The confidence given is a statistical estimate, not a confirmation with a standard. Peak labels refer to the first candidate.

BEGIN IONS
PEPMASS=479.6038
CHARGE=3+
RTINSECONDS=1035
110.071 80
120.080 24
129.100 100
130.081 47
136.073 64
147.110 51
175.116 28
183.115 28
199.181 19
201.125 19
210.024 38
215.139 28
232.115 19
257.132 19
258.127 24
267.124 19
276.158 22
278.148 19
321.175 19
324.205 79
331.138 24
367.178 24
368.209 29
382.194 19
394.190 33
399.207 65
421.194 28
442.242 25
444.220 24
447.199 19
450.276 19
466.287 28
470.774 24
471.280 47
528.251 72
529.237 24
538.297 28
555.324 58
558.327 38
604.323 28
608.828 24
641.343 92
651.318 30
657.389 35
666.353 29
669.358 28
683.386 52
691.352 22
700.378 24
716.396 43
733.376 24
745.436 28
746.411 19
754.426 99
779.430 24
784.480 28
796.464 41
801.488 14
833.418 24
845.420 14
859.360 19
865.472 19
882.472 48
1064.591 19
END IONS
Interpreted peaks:
ion	m/z
y1 +R	175.116
y3 +HS	399.207
y4 +E	528.251
y5 +L	641.343
y5^2	321.175
y6 +L	754.426
y7 +Q	882.472
b4	442.242
b5 +I	555.324
b6 +Q	683.386
b7 +L	796.464
b2-H2O^2	120.080
b5-NH3	538.297
b6-NH3	666.353
b7-NH3	779.430
Imm-H	110.071
Proposed peptide: KQQGIQLLEHSR
Confidence: firm, 99%
Mods: none
Calculated mass: 1435.7896 Da
Cleavages seen: 7 of 11
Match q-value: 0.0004
Residues the ladder does not order: K1-G4, H10-S11

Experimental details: This sample is of Bacillus thuringiensis origin. The digestion used trypsin. The peptides were measured on TripleTOF 6600.